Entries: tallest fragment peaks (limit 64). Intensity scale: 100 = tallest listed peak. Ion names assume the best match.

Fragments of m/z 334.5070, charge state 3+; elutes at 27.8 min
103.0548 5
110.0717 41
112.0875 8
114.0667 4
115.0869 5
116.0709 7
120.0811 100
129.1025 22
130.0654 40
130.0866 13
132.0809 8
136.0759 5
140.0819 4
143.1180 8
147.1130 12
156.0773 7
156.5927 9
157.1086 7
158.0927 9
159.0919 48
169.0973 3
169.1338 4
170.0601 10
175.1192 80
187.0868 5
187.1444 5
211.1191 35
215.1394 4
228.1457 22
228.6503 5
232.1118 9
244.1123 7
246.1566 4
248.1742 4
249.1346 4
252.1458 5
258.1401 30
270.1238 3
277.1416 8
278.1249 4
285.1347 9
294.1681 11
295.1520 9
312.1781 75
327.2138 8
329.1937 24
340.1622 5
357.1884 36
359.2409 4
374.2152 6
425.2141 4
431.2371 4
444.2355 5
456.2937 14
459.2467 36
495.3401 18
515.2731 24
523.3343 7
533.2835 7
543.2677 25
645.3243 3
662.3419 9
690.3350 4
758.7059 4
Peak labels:
y1 175.1192
y2 312.1781
y2^2+ 156.5927
y3 459.2467
y4 645.3243
b2 228.1457
b3 357.1884
b4 543.2677
b5 690.3350
y1-H2O 157.1086
y1-NH3 158.0927
y2-H2O 294.1681
y2-NH3 295.1520
b2-NH3 211.1191
b3-NH3 340.1622
a3 329.1937
a4 515.2731
a5 662.3419
internal FH 285.1347
imm(H) 110.0717
imm(R-NH3) 112.0875
imm(F) 120.0811
imm(W) 159.0919
Rank 1: AREWFHR
Match probability: 0.99
Modifications: none; Elemental formula: C46H64N16O10; Monoisotopic mass: 1000.4991 Da; Backbone bonds with an ion: 5 of 6; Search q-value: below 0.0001; Protein: Pre-mRNA-processing factor 6 (PRPF6, O94906); Protein positions: 860-866; Organism: Homo sapiens; Precursor neutral mass: 1000.499 Da

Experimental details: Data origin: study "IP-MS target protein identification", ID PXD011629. Sample conditions: material: SDS-PAGE gel band of immunoprecipitate; treatment: immunoprecipitation with monoclonal antibody; extract: antibody pull-down, in-gel digest. The proteins were cleaved with trypsin. Peptides were fragmented with HCD.